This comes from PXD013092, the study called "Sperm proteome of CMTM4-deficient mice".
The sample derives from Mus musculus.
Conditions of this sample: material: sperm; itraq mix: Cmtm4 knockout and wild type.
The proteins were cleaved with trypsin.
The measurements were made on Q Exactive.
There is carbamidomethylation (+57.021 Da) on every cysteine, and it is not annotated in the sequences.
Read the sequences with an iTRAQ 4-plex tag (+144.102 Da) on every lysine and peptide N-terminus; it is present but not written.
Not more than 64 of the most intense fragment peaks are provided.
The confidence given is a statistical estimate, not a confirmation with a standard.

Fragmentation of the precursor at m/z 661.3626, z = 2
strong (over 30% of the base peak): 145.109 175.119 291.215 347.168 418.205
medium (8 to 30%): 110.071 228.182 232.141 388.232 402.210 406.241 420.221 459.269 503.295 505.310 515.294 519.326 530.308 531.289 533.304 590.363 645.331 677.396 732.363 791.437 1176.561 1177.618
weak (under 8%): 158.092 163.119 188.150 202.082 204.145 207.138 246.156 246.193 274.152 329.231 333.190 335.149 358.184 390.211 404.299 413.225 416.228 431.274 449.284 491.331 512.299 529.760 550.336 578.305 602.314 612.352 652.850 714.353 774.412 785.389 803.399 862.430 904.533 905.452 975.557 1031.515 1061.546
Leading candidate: SDALNSAIDK, 99%
Mods: only the fixed ones
Precursor mass error: -1.7 ppm
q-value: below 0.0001
Source protein: Catenin alpha-1 (Ctnna1, P26231)
Protein's organism: Mus musculus
Neutral mass: 1320.711 Da
Assigned peaks: 291.215 -> y1; 418.205 -> b3; 347.168 -> b2; 145.109 -> whole tag; 406.241 -> y2; 531.289 -> b4; 791.437 -> y6; 232.141 -> b1; 645.331 -> b5; 519.326 -> y3; 677.396 -> y5; 388.232 -> y2-H2O; 590.363 -> y4; 732.363 -> b6; 503.295 -> a4; 975.557 -> y8; 204.145 -> a1; 1031.515 -> b9; 714.353 -> b6-H2O; 803.399 -> b7; 390.211 -> a3; 785.389 -> b7-H2O; 652.850 -> prec-NH3++; 774.412 -> y6-NH3; 202.082 -> NS internal